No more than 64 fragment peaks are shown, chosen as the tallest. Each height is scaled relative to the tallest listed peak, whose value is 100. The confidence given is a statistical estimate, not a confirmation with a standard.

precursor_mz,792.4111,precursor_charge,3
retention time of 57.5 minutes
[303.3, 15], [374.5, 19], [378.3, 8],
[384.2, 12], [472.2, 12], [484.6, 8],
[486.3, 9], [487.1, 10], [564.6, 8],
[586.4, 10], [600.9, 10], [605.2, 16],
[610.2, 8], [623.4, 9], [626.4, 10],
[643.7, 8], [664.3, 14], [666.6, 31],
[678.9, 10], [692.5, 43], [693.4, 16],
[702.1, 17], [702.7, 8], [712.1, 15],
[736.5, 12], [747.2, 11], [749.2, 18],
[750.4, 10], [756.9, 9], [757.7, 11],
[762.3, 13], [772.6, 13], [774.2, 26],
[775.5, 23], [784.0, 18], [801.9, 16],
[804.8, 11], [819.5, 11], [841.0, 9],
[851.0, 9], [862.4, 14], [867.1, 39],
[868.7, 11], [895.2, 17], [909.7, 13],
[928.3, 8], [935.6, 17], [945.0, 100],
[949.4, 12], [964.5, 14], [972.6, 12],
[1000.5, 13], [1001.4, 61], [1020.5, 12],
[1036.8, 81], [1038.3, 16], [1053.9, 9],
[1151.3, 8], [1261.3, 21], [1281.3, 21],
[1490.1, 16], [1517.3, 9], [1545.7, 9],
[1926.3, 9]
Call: LVDMGC(+57.02)EPFLVAASLEGVLAQR (99%)
PTMs: carbamidomethylation on C6 | Calculated monoisotopic mass: 2374.2025 Da | Matched intensity: 39% | Backbone bonds with an ion: 10 of 21 | Protein match: Type II secretion system protein E (Amuc_1585, B2ULL8) | Residues: 419-440 | Precursor neutral mass: 2374.211 Da | Order not fixed by the main ion series: L1-C6, E7-F9, L10-A12, S14-L15, Q21-R22
Fragment matches:
* 303.3 = y2
* 374.5 = y3
* 586.4 = y5
* 626.4 = y6-NH3
* 643.7 = y6
* 664.3 = y13^2
* 666.6 = b12^2
* 702.7 = b13^2
* 772.6 = y7
* 851.0 = y16^2
* 867.1 = b16^2
* 945.0 = b18^2
* 972.6 = y9
* 1001.4 = b19^2
* 1036.8 = b20^2

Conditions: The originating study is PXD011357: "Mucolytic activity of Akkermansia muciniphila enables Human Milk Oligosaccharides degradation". The material is from Akkermansia muciniphila ATCC BAA-835. The sample: strain: Muc T (ATCC BAA-835); material: cells; genotype: wild type; medium: basal medium with 0.5% purified mucin; time: 15 h. Digest: trypsin. For these measurements the instrument was LTQ Orbitrap and fragmentation was done by CID. Fragment masses are of low resolution, good to about 0.5 m/z.